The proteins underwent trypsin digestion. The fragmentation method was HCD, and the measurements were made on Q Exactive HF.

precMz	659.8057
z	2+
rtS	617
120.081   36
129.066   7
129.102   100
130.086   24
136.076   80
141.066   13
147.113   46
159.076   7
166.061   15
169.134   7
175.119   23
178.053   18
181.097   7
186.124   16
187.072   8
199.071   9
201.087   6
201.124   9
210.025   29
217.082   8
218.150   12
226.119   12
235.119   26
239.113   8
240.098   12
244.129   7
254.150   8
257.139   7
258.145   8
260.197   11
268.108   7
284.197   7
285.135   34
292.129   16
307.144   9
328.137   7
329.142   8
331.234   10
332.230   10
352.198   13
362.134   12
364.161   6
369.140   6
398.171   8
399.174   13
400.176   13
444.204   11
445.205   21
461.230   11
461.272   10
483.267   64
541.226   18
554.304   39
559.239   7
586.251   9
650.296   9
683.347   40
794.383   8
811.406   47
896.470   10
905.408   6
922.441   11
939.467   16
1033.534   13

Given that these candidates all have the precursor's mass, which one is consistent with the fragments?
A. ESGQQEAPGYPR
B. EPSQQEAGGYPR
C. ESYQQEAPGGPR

ESYQQEAPGGPR, listed as C. Counting the matched b and y ions gives 2 for A, 1 for B and 7 for C.

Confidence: high, 99%
Fragment assignments: Y immonium = 136.076; y_1 = 175.119; b_2-H2O = 199.071; b_2 = 217.082; APG internal = 226.119; b_3-H2O = 362.134; y_9-H2O^2 = 461.230; y_5 = 483.267; y_6 = 554.304; y_7 = 683.347; y_8-NH3 = 794.383; y_8 = 811.406; y_9-NH3 = 922.441; y_9 = 939.467